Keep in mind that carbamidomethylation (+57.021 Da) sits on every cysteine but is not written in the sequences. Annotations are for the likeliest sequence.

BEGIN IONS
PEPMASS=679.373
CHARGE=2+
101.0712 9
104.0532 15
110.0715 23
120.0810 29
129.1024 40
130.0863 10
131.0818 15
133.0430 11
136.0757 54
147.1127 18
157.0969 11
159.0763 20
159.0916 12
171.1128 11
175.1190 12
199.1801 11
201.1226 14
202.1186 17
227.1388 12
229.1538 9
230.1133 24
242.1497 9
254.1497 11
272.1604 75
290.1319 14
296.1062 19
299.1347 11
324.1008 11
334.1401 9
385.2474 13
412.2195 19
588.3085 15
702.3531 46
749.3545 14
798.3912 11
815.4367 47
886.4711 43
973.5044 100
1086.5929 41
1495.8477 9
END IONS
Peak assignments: {"y1 +R": 175.1190, "y6": 588.3085, "y7 +N": 702.3531, "y8 +L": 815.4367, "y9 +A": 886.4711, "y10 +S": 973.5044, "y11 +L": 1086.5929, "b2 +SA": 159.0763, "b3 +I": 272.1604, "b4 +L": 385.2474, "b3-H2O": 254.1497, "a2": 131.0818, "internal-GL": 171.1128, "internal-LS": 201.1226}
Match: SAILSALNGGLGER
Match confidence: almost certain
Mods: none; Molecular formula: C57H100N18O20; Share of listed intensity explained: 52%; Cleavages seen: 8 of 13; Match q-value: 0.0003; Organism: Nematostella vectensis; Neutral mass: 1356.731 Da; Order not shown by the fragments: S1-A2, G9-E13

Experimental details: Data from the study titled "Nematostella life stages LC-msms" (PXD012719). Source species: Nematostella vectensis. The protease used was trypsin. Source instrument: Q Exactive. Processing: isotope clusters collapsed and converted to charge 1; other peaks left as measured.